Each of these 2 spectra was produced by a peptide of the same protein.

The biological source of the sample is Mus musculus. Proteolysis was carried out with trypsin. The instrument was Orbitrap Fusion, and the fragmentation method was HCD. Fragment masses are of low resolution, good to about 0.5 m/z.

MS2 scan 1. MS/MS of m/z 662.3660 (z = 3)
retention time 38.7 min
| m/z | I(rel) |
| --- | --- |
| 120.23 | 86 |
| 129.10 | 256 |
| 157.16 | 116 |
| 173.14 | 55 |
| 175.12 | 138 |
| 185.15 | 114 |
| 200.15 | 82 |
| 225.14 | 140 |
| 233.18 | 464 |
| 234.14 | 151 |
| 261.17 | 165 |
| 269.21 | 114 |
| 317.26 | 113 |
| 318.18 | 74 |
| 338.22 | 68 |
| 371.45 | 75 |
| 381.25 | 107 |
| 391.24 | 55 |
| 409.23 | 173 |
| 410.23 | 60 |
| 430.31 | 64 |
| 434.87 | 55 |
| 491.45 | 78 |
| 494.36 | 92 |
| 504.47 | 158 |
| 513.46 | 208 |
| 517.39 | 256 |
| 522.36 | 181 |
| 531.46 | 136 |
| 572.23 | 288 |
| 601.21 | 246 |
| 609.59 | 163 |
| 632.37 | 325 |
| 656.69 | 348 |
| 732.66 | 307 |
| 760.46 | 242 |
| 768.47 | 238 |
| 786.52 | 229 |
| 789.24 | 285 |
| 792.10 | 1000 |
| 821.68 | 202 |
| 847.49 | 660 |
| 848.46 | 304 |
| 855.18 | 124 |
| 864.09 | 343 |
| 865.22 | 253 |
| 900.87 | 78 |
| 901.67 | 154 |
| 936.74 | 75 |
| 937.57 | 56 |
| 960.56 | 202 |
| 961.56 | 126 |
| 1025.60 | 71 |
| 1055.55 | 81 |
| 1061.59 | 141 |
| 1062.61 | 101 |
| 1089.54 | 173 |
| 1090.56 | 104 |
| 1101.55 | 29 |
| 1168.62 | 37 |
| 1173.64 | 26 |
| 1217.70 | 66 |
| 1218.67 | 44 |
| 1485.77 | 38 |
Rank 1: LASHIFVKEISQDSLAAR (0.99)
Fragment assignments:
* 120.23 = F immonium
* 157.16 = a2 or y1-H2O
* 175.12 = y1
* 185.15 = b2
* 317.26 = y3
* 391.24 = b4-H2O
* 409.23 = b4
* 410.23 = b4 M+1
* 430.31 = y4
* 494.36 = a5
* 504.47 = b9-H2O++ or b5-H2O
* 513.46 = b9++
* 517.39 = y5
* 522.36 = b5
* 572.23 = y15+++
* 609.59 = y11++
* 632.37 = y6
* 656.69 = prec-H2O+++
* 732.66 = y13++
* 760.46 = y7
* 768.47 = b7
* 789.24 = y14++
* 847.49 = y8
* 848.46 = y8 M+1
* 900.87 = y16++
* 936.74 = y17++
* 960.56 = y9
* 961.56 = y9 M+1
* 1025.60 = b9
* 1089.54 = y10
* 1090.56 = y10 M+1
* 1217.70 = y11
* 1218.67 = y11 M+1

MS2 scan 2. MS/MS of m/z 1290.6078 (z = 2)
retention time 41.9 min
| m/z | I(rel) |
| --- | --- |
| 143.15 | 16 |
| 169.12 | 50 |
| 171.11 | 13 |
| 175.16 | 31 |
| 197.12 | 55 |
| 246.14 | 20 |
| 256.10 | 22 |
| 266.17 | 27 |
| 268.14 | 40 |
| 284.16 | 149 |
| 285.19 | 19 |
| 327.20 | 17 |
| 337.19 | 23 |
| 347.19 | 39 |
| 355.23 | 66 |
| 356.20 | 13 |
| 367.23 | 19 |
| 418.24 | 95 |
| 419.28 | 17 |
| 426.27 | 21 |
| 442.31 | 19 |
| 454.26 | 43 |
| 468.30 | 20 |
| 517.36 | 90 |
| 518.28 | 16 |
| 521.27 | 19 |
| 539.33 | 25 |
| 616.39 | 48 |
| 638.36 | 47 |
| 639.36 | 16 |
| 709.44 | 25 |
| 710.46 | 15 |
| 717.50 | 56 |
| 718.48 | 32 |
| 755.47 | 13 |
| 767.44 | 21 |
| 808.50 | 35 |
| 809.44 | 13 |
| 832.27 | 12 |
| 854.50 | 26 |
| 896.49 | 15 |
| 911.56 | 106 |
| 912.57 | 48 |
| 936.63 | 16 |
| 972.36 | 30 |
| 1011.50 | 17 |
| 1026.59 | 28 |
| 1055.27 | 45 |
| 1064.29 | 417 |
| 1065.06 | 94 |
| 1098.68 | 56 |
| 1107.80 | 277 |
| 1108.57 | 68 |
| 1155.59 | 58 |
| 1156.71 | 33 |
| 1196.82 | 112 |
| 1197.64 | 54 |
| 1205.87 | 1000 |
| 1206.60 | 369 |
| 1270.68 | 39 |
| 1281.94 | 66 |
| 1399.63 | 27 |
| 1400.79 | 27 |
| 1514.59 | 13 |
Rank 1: AVPVSPSAVEEDEDEDGHTVVATAR (0.99)
Fragment assignments:
* 143.15 = a2
* 171.11 = b2
* 175.16 = y1
* 246.14 = y2
* 268.14 = b3
* 347.19 = y3
* 367.23 = b4
* 418.24 = y4
* 419.28 = y4 M+1
* 426.27 = a5
* 454.26 = b5
* 517.36 = y5
* 518.28 = y5 M+1
* 616.39 = y6
* 638.36 = b7
* 639.36 = b7 M+1
* 709.44 = b8
* 710.46 = b8 M+1
* 717.50 = y7
* 718.48 = y7 M+1
* 808.50 = b9
* 809.44 = b9 M+1
* 854.50 = y8
* 911.56 = y9
* 912.57 = y9 M+1
* 1026.59 = y10
* 1064.29 = y20++
* 1107.80 = y21++
* 1155.59 = y11
* 1156.71 = y11 M+1
* 1196.82 = y23-H2O++
* 1205.87 = y23++
* 1270.68 = y12
* 1399.63 = y13
* 1400.79 = y13 M+1

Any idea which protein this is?
Tight junction protein 1 (Tjp1, P39447).